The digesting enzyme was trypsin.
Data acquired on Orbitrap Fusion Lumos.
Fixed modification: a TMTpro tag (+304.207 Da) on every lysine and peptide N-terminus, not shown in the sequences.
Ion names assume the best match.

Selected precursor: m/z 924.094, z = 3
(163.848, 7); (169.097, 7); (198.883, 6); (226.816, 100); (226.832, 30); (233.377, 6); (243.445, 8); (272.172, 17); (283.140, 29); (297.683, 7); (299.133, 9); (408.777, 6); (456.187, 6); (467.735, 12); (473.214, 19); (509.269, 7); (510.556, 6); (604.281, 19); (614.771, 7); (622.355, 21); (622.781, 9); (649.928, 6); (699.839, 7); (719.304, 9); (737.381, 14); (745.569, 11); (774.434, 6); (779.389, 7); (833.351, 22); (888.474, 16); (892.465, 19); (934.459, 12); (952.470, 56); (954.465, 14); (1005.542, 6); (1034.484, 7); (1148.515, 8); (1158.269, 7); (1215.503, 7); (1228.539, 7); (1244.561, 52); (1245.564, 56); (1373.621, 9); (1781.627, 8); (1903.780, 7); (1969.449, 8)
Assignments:
y2	272.172
y4	604.281
y5	719.304
y6	833.351
y10	1244.561
y10^2	622.781
y11	1373.621
b2	509.269
b3	622.355
b4	737.381
b6	952.470
y3-NH3	473.214
b5-CH4SO	774.434
b6-CH4SO	888.474
b6-H2O	934.459
internal NPA	283.140
internal PNS	299.133
y10+i	1245.564
Potential peptides: {"M(ox)GIDTNPANYEPNSINDNW(diox)PR": "90%"}
PTMs: oxidation on M1 and dioxidation on W19 | Formula: C111[13C]7H177N31[15N]2O42S | Calculated mass: 2769.2625 Da | Backbone bonds with an ion: 10 of 20 | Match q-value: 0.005 | Measured neutral mass: 2769.260 Da | Order taken from the database: M1-G2, T5-N6, P7-Y10, P12-I15, N18-W19, P20-R21